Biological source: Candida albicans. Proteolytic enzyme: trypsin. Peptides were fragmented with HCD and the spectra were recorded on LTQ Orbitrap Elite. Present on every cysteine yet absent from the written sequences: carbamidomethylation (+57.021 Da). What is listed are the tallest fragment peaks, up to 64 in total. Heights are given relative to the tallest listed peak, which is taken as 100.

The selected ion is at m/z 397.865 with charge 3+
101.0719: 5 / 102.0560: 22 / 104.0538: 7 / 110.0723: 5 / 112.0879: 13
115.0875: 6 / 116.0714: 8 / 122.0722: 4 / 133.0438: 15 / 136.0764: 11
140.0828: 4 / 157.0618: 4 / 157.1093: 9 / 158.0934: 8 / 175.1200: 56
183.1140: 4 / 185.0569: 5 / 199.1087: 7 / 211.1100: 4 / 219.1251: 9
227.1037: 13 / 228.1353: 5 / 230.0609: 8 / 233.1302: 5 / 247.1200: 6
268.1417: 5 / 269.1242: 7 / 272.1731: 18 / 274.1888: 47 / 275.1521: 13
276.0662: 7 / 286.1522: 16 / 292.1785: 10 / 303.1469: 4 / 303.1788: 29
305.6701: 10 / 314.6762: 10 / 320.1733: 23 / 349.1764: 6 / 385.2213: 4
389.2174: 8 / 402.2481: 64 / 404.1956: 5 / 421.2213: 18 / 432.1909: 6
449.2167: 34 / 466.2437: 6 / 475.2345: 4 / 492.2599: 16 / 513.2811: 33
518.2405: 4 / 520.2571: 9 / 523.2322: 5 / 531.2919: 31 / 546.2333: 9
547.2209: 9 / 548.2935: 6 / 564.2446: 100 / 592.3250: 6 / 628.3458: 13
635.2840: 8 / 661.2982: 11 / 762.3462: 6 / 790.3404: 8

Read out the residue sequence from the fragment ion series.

With m/z 397.865 and charge 3+, the precursor has a neutral mass of 1190.573 Da.

Reading the y ions from the C-terminus, with water plus a proton (19.018) as the start:
y1 175.1200: +156.1022 = R
y2 303.1788: +128.0588 = Q
y3 402.2481: +99.0693 = V
y4 531.2919: +129.0438 = E
y5 628.3458: +97.0539 = P
The whole peptide (MH+) lies 563.23 above the last y ion, matching a gap of unknown composition

b ladder, read from the N-terminal end, beginning with a proton (1.007):
b2 320.1733: +319.1660 = possibly R + Y (order not shown)
b3 449.2167: +129.0434 = E
b4 564.2446: +115.0279 = D
b5 661.2982: +97.0536 = P
b6 790.3404: +129.0422 = E
Mass difference, last b ion to MH+ minus H2O: 383.23 = a gap of unknown composition

Together the steps give {319.1660}EDPEVQR, with each open stretch written as its mass.

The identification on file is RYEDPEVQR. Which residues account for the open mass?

Gap 319.1660 -> RY (319.164)
Total: 1190.568 Da calculated, 1190.573 Da from the precursor.

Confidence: 0.99
Fragment ions: 101.0719 is Imm-Q; 102.0560 is Imm-E; 112.0879 is Imm-R-NH3; 136.0764 is Imm-Y; 157.1093 is y1-H2O; 158.0934 is y1-NH3; 175.1200 is y1; 199.1087 is internal PE-CO; 227.1037 is internal PE; 228.1353 is internal VQ; 286.1522 is y2-NH3; 292.1785 is a2; 303.1469 is b2-NH3; 303.1788 is y2; 305.6701 is y5-H2O 2+; 314.6762 is y5 2+; 320.1733 is b2; 385.2213 is y3-NH3; 402.2481 is y3; 421.2213 is a3; 432.1909 is b3-NH3; 449.2167 is b3; 513.2811 is y4-H2O; 518.2405 is y8 2+; 531.2919 is y4; 546.2333 is b4-H2O; 547.2209 is b4-NH3; 564.2446 is b4; 628.3458 is y5; 661.2982 is b5; 762.3462 is a6; 790.3404 is b6